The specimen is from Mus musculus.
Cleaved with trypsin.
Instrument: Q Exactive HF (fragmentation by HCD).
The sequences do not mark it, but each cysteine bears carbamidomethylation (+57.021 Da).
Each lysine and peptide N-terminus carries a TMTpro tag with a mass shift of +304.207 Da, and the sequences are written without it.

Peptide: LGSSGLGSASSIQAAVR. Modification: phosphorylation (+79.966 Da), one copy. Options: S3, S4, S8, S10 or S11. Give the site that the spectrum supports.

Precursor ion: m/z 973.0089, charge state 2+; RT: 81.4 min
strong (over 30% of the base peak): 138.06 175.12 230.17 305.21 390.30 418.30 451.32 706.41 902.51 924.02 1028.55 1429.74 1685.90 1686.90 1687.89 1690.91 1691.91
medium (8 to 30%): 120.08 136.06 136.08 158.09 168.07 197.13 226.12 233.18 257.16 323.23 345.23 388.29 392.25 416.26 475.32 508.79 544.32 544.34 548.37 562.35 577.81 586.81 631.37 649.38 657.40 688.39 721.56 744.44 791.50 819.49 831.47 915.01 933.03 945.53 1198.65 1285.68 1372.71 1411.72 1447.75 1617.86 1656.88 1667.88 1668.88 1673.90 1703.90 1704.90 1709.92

The position is S8, as in LGSSGLGS[+79.9663]ASSIQAAVR. Ion(s) y8 at 831.47 and y9 at 902.51: match for S8, no match for S10. Putting the modification on S8 matches y7 at 744.44, y8 at 831.47 and y9 at 902.51; putting it on S11 does not. Judged by b4 at 649.38, b5 at 706.41 and b6 at 819.49, the fit is to S8 and not to S4.

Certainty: confident
Identified fragments:
mz,ion
158.09,y1-NH3
175.12,y1
257.16,y2-NH3
305.21,whole tag
345.23,y3
390.30,a1
416.26,y4
418.30,b1
475.32,b2
544.32,y5
544.34,b3-H2O
562.35,b3
631.37,b4-H2O
649.38,b4
657.40,y6
688.39,b5-H2O
706.41,b5
744.44,y7
791.50,a6
819.49,b6
831.47,y8
902.51,y9
924.02,prec-H3PO4++
945.53,b8-H3PO4
1028.55,y11-H3PO4
1198.65,y13-H3PO4
1285.68,y14-H3PO4
1372.71,y15-H3PO4
1429.74,y16-H3PO4